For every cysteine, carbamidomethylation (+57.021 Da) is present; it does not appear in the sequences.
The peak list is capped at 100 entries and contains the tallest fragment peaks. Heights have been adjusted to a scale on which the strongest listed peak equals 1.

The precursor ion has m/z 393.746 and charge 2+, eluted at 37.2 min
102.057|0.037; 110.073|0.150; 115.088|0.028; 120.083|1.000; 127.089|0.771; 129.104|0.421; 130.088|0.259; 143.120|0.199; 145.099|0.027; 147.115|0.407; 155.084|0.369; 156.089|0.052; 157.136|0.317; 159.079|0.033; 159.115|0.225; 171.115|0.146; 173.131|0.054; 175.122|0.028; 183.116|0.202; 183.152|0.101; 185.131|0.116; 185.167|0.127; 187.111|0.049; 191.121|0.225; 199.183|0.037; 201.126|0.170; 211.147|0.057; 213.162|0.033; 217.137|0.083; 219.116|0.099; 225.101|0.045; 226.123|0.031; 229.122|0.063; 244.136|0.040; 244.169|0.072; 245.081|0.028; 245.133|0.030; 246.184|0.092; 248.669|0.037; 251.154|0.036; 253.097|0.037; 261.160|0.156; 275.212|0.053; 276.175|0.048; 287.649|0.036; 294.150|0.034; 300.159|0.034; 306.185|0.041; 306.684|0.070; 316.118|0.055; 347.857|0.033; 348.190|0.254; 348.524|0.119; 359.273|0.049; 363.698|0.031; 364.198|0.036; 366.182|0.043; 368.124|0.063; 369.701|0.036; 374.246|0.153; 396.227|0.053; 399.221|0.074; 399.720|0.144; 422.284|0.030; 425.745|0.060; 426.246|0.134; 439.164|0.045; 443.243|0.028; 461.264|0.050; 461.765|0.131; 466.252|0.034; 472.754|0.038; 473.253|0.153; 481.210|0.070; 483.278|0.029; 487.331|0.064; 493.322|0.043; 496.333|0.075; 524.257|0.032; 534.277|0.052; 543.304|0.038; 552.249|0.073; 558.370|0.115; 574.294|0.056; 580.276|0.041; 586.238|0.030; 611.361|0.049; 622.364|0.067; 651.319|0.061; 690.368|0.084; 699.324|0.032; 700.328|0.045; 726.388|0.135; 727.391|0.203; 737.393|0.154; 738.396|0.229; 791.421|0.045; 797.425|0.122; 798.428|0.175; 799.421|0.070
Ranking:
  EVALLNK 90%
Monoisotopic mass: 785.4647 Da
Bond coverage: 5 of 6
Precursor neutral mass: 785.477 Da
Order not fixed by the main ion series: E1-V2
What each peak is:
m/z 102.057: a(1)
m/z 129.104: y(1)-H2O
m/z 130.088: y(1)-NH3
m/z 147.115: y(1)
m/z 201.126: a(2)
m/z 229.122: b(2)
m/z 244.136: y(2)-NH3
m/z 244.169: y(4)++
m/z 261.160: y(2)
m/z 300.159: b(3)
m/z 374.246: y(3)
m/z 487.331: y(4)
m/z 558.370: y(5)
m/z 622.364: b(6)-H2O

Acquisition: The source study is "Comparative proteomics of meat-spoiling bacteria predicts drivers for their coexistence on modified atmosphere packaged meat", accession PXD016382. Sample details: material: bacterial cells; medium: meat simulation medium; time: exponential growth phase. Proteolysis: trypsin. Recorded with HCD fragmentation (instrument: Q Exactive HF-X).